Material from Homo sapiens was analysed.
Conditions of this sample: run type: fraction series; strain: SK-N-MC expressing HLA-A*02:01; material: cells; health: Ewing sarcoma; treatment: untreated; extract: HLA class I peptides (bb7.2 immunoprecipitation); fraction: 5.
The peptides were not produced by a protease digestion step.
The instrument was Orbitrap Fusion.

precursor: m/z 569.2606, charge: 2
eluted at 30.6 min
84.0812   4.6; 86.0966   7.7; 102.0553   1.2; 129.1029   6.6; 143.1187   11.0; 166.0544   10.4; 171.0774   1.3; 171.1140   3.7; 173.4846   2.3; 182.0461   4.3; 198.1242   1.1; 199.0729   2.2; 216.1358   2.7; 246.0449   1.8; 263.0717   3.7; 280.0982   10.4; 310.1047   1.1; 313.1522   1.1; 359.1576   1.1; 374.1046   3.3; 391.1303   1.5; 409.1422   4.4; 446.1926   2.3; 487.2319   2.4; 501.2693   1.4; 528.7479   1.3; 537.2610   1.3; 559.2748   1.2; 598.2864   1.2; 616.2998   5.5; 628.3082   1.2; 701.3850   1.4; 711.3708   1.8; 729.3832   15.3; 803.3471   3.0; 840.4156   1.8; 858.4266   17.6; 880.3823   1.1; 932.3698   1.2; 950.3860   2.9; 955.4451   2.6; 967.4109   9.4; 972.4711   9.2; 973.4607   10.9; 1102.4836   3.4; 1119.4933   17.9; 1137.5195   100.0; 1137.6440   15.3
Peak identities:
ion	m/z
y1 +M(ox)	166.0544
y2 +N	280.0982
y3 +E	409.1422
y7	880.3823
y8 +S	967.4109
b2 +GL	171.1140
b5 +SKD	501.2693
b6 +D	616.2998
b7 +I	729.3832
b8 +E	858.4266
b9 +N	972.4711
y2-NH3	263.0717
y3-H2O	391.1303
y8-NH3	950.3860
b6-H2O	598.2864
b7-H2O	711.3708
b8-H2O	840.4156
b9-NH3	955.4451
a2	143.1187
a7	701.3850
precursor-CH4SO(2+)	537.2610
precursor	1137.5195
internal KDD	359.1576
internal SKDD	446.1926
immonium K-NH3	84.0812
immonium L/I	86.0966
immonium E	102.0553
Best hit: GLSKDDIENM(ox) (confident, 99%)
Modifications: oxidation on M10
Chemical formula: C45H76N12O20S
Precursor error: +4.1 ppm
Bonds covered: 7 of 9
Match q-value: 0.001
Source protein: Stress-70 protein, mitochondrial (HSPA9, P38646)
Order taken from the database: G1-L2, K4-D5